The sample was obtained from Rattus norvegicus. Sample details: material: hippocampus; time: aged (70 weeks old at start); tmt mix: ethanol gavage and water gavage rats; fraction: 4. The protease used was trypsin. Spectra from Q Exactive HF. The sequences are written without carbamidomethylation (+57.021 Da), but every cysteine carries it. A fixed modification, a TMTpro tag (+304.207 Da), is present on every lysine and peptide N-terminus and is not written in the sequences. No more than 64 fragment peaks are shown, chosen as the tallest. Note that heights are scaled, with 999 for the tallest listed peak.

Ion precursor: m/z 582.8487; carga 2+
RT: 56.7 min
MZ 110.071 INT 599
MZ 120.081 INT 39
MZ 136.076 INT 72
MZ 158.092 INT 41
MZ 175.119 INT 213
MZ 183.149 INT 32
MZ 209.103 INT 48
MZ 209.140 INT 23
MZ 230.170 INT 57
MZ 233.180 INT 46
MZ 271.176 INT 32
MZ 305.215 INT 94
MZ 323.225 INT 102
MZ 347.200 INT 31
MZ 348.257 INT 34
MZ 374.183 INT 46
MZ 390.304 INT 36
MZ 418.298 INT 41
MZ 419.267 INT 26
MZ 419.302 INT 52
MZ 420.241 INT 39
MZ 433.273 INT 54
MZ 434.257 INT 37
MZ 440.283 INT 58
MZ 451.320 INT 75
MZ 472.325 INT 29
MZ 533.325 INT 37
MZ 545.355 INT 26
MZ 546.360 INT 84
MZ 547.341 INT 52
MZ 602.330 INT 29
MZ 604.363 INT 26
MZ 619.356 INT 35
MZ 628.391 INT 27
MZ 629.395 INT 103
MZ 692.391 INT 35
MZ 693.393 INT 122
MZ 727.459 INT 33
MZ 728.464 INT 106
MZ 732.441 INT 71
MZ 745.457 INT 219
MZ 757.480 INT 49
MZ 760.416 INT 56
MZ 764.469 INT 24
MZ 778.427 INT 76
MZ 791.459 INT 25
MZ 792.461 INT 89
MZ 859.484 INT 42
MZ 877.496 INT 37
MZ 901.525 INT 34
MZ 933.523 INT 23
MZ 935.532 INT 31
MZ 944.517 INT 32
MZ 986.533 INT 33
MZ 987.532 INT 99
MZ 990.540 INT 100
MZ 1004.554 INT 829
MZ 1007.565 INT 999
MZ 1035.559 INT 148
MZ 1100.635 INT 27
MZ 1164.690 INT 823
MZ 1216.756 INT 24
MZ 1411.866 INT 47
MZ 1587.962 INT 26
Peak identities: 175.119 [y1] | 745.457 [y7] | 420.241 [b1] | 533.325 [b2] | 604.363 [b3] | 778.427 [b5] | 877.496 [b6] | 158.092 [y1-NH3] | 271.176 [y2-NH3] | 760.416 [b5-H2O] | 859.484 [b6-H2O] | 1164.690 [prec] | 305.215 [intact tag]
Peptide call: DLASSVLR 0.90
Modified residues: only the fixed ones; Formula: C44[13C]7H90N12[15N]2O16; Precursor mass error: -0.5 ppm; Intensity explained: 26%; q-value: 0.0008; Observed mass: 1163.683 Da